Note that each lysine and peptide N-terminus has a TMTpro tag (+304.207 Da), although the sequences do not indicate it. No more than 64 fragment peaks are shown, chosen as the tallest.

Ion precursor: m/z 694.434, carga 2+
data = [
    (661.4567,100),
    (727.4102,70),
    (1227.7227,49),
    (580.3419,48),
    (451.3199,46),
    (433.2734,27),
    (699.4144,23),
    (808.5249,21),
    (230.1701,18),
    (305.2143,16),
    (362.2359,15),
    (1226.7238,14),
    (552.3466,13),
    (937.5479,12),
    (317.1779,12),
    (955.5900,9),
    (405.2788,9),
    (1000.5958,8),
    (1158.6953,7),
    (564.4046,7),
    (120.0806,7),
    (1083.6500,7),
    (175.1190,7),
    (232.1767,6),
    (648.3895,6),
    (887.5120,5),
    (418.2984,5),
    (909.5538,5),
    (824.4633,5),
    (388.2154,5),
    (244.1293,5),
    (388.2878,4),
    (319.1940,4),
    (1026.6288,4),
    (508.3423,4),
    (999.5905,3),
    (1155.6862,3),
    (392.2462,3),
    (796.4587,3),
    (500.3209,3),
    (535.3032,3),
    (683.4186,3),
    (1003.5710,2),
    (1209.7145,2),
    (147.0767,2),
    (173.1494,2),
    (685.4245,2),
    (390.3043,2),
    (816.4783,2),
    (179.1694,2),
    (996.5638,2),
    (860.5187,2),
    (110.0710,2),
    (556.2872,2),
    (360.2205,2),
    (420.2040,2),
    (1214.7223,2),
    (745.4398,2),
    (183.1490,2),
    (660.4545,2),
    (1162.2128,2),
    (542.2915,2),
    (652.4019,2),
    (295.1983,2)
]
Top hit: GAFFPLK (0.99)
Modifications: only the fixed ones
Chemical formula: C56[13C]14H108N10[15N]4O14
Theoretical neutral mass: 1386.8521 Da
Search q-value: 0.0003
Organism: Mus musculus
Measured neutral mass: 1386.853 Da
Order not shown by the fragments: none
Fragment annotation:
451.3199	y1
564.4046	y2
661.4567	y3
808.5249	y4
955.5900	y5
1026.6288	y6
362.2359	b1
433.2734	b2
580.3419	b3
727.4102	b4
824.4633	b5
937.5479	b6
405.2788	a2
552.3466	a3
699.4144	a4
909.5538	a6
685.4245	prec-H2O(2+)
120.0806	immonium F
305.2143	tag ion

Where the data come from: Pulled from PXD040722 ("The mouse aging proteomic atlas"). The sample comes from Mus musculus. Protease for the digest: trypsin. Instrument: Orbitrap Fusion Lumos.